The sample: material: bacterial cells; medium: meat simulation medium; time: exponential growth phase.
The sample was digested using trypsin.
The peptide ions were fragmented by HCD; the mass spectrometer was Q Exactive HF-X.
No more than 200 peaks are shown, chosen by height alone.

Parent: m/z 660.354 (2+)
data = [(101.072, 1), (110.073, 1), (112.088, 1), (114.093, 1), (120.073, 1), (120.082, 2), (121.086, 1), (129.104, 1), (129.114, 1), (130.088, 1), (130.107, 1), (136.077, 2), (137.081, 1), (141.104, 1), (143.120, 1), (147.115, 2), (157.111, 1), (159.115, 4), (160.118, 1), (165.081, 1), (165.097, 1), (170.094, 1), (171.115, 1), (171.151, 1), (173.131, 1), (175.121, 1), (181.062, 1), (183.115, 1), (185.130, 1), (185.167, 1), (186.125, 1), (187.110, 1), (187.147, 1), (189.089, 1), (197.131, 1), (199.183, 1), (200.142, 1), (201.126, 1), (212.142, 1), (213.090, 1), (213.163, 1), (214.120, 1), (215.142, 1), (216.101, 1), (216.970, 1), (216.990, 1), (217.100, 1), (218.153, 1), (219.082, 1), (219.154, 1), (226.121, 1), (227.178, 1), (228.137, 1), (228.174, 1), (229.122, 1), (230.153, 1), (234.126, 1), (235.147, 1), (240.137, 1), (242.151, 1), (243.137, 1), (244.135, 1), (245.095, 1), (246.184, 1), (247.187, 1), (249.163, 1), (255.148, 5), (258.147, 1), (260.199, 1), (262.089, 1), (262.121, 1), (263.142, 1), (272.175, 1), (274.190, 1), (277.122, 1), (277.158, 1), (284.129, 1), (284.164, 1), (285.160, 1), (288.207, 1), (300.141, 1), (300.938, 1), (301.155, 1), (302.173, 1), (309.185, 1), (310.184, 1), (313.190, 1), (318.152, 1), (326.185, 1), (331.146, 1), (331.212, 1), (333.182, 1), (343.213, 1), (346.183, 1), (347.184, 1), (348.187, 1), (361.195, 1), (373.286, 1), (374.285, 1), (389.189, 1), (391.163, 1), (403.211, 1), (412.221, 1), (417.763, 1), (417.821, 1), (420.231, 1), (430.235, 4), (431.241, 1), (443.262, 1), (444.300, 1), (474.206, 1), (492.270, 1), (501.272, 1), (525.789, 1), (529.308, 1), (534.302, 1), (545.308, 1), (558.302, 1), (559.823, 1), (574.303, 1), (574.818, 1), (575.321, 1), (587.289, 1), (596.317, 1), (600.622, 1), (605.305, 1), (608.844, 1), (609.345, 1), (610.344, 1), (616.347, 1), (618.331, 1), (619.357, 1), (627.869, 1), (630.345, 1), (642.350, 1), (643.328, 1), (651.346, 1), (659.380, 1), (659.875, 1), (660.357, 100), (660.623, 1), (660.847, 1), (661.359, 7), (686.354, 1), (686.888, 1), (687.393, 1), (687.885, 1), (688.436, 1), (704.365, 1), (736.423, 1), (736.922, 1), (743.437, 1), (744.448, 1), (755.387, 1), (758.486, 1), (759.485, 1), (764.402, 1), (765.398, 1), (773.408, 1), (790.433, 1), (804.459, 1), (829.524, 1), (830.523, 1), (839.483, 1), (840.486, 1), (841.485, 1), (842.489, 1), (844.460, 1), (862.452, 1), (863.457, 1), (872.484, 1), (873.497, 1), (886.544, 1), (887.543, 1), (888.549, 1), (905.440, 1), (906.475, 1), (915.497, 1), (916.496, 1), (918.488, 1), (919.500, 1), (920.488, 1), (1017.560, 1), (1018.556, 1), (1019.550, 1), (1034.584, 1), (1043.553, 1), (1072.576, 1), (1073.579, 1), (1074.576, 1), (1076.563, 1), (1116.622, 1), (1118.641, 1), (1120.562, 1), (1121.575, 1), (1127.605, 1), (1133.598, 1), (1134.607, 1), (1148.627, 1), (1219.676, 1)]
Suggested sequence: SVGGFETIVPDAK (99%)
Mods: none; Chemical formula: C59H94N14O20; Theoretical neutral mass: 1318.6769 Da; Explained intensity: 65%; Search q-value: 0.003; Precursor neutral mass: 1318.693 Da; Termini: one end was not made by the enzyme; Order not shown by the fragments: S1-V2, T7-I8
Fragment matches: 147.115 y1 | 218.153 y2 | 333.182 y3 | 430.235 y4 | 529.308 y5 | 743.437 y7 | 872.484 y8 | 1133.598 y11 | 187.110 b2 | 244.135 b3 | 301.155 b4 | 129.104 y1-H2O | 130.088 y1-NH3 | 200.142 y2-H2O | 201.126 y2-NH3 | 412.221 y4-H2O | 501.272 y9-H2O++ | 558.302 y11-H2O++ | 226.121 b3-H2O | 159.115 a2 | 651.346 parent-H2O++ | 660.357 parent++ | 214.120 int(VGG) | 262.121 int(GGF) | 284.129 int(PDA) | 391.163 int(GGFE) | 120.082 immonium F | 121.086 immonium F 13C | 130.107 y1-H2O 13C | 160.118 a2 13C | 219.154 y2 13C | 431.241 y4 13C | 1134.607 y11 13C